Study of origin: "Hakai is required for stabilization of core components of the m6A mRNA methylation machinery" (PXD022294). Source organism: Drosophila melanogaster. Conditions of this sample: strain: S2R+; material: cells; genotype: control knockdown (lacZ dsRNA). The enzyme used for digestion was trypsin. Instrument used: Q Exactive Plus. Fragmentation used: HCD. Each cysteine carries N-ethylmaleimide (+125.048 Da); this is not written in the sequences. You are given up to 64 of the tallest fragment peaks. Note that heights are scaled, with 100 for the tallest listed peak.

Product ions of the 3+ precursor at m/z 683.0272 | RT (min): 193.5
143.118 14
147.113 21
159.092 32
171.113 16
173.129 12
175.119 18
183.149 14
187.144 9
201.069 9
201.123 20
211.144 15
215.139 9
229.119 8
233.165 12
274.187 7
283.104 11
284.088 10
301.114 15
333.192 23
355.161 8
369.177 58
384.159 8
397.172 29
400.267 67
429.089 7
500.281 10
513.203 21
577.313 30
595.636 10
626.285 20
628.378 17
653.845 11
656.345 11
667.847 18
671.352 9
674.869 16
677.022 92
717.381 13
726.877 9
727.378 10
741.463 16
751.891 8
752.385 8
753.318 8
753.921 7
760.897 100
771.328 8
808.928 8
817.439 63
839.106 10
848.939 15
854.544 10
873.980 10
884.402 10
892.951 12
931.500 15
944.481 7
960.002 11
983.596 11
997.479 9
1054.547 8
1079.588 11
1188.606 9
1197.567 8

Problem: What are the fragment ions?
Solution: 147.113 [y1 +K], 333.192 [y2 +W], 577.313 [y4 +PF], 667.847 [y11^2+], 717.381 [y12^2+ +V], 760.897 [y13^2+ +S], 817.439 [y14^2+ +I], 873.980 [y15^2+ +I], 931.500 [y16^2+ +D], 960.002 [y17^2+ +G], 301.114 [b3 +QGD], 751.891 [y13-H2O^2+], 752.385 [y13-NH3^2+], 808.928 [y14-NH3^2+], 283.104 [b3-H2O], 284.088 [b3-NH3], 397.172 [b4-NH3], 1079.588 [b10-H2O], 726.877 [b14-H2O^2+], 848.939 [b16-H2O^2+], 677.022 [prec-H2O^3+], 173.129 [internal IS-CO], 201.123 [internal IS], 229.119 [internal DI], 159.092 [imm. W], 727.378 [b14-H2O^2+ isotope]

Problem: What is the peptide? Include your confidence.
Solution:
  QGDIISVLDRNTGTPFWK [99%]

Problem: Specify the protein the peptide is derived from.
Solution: Activated Cdc42 kinase-like (Ack-like, Q9I7F7), residues 422 to 439.

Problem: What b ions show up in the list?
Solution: b3.

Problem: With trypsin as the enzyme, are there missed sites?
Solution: Yes: after R10 (1 in all).

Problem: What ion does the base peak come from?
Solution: The peak at m/z 760.897 is assigned to y13^2+, which represents the last 13 residues (SVLDRNTGTPFWK), charge 2+.